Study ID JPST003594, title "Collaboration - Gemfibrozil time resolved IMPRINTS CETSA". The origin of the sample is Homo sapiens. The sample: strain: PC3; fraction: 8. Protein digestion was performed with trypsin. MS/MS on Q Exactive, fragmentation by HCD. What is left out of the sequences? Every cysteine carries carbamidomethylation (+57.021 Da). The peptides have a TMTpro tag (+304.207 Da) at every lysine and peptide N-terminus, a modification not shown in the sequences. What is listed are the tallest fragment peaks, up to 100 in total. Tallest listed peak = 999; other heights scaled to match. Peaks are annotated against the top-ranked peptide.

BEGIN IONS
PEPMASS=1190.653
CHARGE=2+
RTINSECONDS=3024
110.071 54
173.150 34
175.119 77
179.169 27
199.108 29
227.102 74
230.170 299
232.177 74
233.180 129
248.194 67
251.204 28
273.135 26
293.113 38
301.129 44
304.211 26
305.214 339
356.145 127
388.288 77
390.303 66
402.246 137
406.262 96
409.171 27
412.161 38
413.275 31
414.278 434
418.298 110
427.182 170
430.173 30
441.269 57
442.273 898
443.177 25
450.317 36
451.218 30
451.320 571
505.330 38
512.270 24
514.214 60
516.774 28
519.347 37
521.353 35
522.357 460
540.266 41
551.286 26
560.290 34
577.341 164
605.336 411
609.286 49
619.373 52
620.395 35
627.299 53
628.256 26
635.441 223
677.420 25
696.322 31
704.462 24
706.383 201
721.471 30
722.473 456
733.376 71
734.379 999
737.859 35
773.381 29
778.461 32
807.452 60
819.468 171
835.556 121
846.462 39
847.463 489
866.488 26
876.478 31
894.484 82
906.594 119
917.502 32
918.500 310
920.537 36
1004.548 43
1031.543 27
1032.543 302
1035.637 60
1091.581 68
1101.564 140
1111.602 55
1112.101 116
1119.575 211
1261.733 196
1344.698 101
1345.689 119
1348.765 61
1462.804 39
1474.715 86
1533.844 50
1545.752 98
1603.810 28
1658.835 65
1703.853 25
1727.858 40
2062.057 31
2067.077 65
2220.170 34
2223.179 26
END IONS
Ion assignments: 451.320 = y1 +K | 522.357 = y2 +A | 635.441 = y3 +L | 722.473 = y4 +S | 835.556 = y5 +I | 906.594 = y6 +A | 1035.637 = y7 +E | 1261.733 = y9 +PE | 1348.765 = y10 +S | 1462.804 = y11 +N | 1533.844 = y12 +A | 442.273 = b1 +H | 605.336 = b2 +Y | 734.379 = b3 +E | 847.463 = b4 +I | 918.500 = b5 +A | 1032.543 = b6 +N | 1119.575 = b7 +S | 1474.715 = b10 +PEE | 737.859 = b10^2 | 1545.752 = b11 +A | 773.381 = b11^2 | 1658.835 = b12 +I | 505.330 = y2-NH3 | 704.462 = y4-H2O | 1101.564 = b7-H2O | 1727.858 = b13-H2O | 414.278 = a1 | 577.341 = a2 | 706.383 = a3 | 819.468 = a4 | 1004.548 = a6 | 1091.581 = a7 | 199.108 = internal-PE-CO | 227.102 = internal-PE | 293.113 = internal-YE | 356.145 = internal-PEE | 427.182 = internal-PEEA | 443.177 = internal-SPEE | 540.266 = internal-PEEAI | 627.299 = internal-PEEAIS | 110.071 = imm(H) | 305.214 = intact tag
Interpretation: HYEIANSPEEAISLAK
Assignment confidence: 99%
Also possible: none
Mods: only the fixed ones
Bonds covered: 14 of 15
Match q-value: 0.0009
Protein match: 14-3-3 protein sigma (SFN, P31947)
Residues: 180-195
Organism: Homo sapiens
Specificity: one end was not made by the enzyme
Order taken from the database: P8-E9